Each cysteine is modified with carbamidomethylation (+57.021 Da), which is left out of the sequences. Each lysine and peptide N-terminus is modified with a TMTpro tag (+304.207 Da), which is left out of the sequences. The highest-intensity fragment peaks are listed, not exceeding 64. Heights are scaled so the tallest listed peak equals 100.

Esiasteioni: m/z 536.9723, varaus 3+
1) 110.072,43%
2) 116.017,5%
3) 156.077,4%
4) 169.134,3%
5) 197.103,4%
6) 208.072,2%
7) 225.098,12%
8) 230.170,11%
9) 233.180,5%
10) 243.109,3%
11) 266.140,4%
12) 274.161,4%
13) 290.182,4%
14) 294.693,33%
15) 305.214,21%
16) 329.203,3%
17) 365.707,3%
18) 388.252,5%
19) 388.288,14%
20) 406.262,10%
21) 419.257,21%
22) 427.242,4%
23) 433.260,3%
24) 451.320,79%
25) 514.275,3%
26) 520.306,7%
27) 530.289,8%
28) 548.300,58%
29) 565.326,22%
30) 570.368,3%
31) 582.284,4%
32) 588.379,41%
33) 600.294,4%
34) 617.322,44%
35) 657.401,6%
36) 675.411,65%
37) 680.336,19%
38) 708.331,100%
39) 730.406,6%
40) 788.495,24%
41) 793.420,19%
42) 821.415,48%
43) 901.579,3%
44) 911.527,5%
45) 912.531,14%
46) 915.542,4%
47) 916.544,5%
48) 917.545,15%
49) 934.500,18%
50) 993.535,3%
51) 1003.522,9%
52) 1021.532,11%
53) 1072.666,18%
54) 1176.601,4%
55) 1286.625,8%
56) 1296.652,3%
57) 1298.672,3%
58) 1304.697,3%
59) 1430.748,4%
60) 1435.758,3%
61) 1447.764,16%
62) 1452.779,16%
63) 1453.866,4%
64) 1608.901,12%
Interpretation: NECILSHK 99%
Modified residues: only the fixed ones
Chemical formula: C57[13C]14H119N15[15N]4O20S
Theoretical neutral mass: 1607.8951 Da
Precursor mass error: +0.0 ppm
Bond coverage: 7 of 7
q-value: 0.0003
Source protein: Alpha-fetoprotein-like (LOC103063227, A0A9F5IVF7)
Position in protein: 126-133
Species: Python bivittatus
Neutral mass: 1607.895 Da
Order not shown by the fragments: none
Fragment annotation:
| m/z | ion |
|---|---|
| 110.072 | imm(H) |
| 197.103 | int SH-28 |
| 225.098 | int SH |
| 294.693 | y2(2+) |
| 305.214 | intact tag |
| 329.203 | y3-18(2+) |
| 419.257 | b1 |
| 451.320 | y1 |
| 520.306 | a2 |
| 530.289 | b2-18 |
| 548.300 | b2 |
| 570.368 | y2-18 |
| 588.379 | y2 |
| 657.401 | y3-18 |
| 675.411 | y3 |
| 680.336 | a3 |
| 708.331 | b3 |
| 788.495 | y4 |
| 793.420 | a4 |
| 821.415 | b4 |
| 901.579 | y5 |
| 934.500 | b5 |
| 993.535 | a6 |
| 1003.522 | b6-18 |
| 1021.532 | b6 |
| 1608.901 | prec |

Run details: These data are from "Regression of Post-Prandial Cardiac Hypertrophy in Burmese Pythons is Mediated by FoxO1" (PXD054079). Sample: Python bivittatus. Recorded for this sample: material: heart ventricle tissue; mixed: pooled feeding timepoints (TMT multiplex). Enzyme used for proteolysis: trypsin. Instrument of acquisition: Q Exactive HF-X. These are deconvoluted peaks, so an ion of higher charge, the precursor included, can appear at its 1+ m/z.